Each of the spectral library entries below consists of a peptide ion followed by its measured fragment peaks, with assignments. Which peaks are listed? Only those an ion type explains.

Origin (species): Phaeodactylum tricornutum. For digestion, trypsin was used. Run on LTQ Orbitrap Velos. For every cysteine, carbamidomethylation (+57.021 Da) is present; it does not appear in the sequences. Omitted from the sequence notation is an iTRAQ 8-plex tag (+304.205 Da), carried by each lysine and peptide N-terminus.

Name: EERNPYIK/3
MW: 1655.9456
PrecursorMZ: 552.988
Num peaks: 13
136.076 41 imm(Y)
360.201 39 b3^2
417.222 38 b4^2
434.253 56 b1
451.315 100 y1
465.751 16 b5^2
547.277 53 b6^2
564.401 49 y2
603.826 23 b7^2
612.356 54 y7^2
816.414 42 b4-NH3
824.515 29 y4
1206.632 16 b7
P(correct): 99%

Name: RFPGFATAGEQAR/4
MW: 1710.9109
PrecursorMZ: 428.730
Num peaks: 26
102.055 10 imm(E)
159.077 5 internal-GE-CO
175.119 16 y1
187.071 10 internal-GE
246.156 17 y2
305.210 9 cleaved tag
357.188 9 y3-NH3
374.215 41 y3
381.730 23 b4^2
455.264 84 b5^2
485.246 5 y4-H2O
490.783 100 b6^2
503.256 19 y4
532.301 99 b7-H2O^2
541.307 79 b7^2
542.269 11 y5-H2O
543.255 5 y5-NH3
560.278 83 y5
567.822 8 b8-H2O^2
576.824 19 b8^2
596.333 13 b9-H2O^2
605.336 32 b9^2
631.316 31 y6
669.861 8 b10^2
732.357 8 y7
762.444 9 b4
P(correct): 90%

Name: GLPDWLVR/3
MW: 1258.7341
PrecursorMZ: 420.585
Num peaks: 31
158.092 2 y1-NH3
159.092 15 imm(W)
175.119 16 y1
185.092 10 internal-PD-CO
185.165 1 internal-LV-CO
213.087 17 internal-PD
213.159 1 internal-LV
257.161 5 y2-NH3
272.178 2 internal-WL-CO
274.187 11 y2
278.665 3 y4-NH3^2
300.169 2 internal-WL
302.113 4 internal-DW
305.210 2 cleaved tag
362.231 100 b1
370.244 2 y3-NH3
384.213 1 y6-H2O^2
387.271 17 y3
393.219 15 y6^2
399.166 6 internal-PDW
415.198 2 internal-DWL
447.320 28 a2
475.315 34 b2
512.250 2 internal-LPDW
556.329 2 y4-NH3
573.351 45 y4
670.366 2 y5-H2O
687.393 6 b4
688.378 45 y5
767.421 3 y6-H2O
785.430 29 y6
P(correct): 99%

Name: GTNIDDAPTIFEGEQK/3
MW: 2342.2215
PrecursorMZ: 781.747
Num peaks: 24
171.112 8 internal-PT-CO
181.097 26 internal-PT-H2O
199.108 16 internal-PT
277.118 7 internal-FE
305.209 31 cleaved tag
345.703 6 y3-H2O^2
362.232 6 b1
451.315 43 y1
463.278 6 b2
562.348 11 y2-NH3
577.320 17 b3
579.374 17 y2
690.406 15 b4
708.415 7 y3
765.436 47 y4
805.428 12 b5
894.480 27 y5
920.458 47 b6
991.496 100 b7
1041.548 43 y6
1154.624 5 y7
1171.586 33 b9-H2O
1189.596 26 b9
1255.679 5 y8
P(correct): 99%

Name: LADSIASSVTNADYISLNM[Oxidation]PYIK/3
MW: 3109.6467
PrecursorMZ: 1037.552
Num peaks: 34
136.076 26 imm(Y)
186.088 6 internal-NA
216.098 6 internal-TN
262.085 7 internal-NM[Oxidation]
301.115 7 internal-NAD
305.209 11 cleaved tag
315.165 10 internal-VTN
402.162 24 internal-TNAD
412.760 6 y4^2
418.293 17 b1
451.314 59 y1
462.201 9 internal-SLNM[Oxidation]
489.330 9 b2
564.398 23 y2
604.357 21 b3
691.389 17 b4
727.462 6 y3
804.473 27 b5
824.515 100 y4
875.510 36 b6
907.553 13 y5-CH4SO
944.539 7 b7-H2O
962.542 21 b7
971.547 15 y5
1049.578 20 b8
1085.591 19 y6
1130.628 25 b9-H2O
1148.644 27 b9
1198.672 8 y7
1231.687 5 b10-H2O
1249.695 12 b10
1285.706 21 y8
1363.734 10 b11
1549.808 21 b13
P(correct): 99%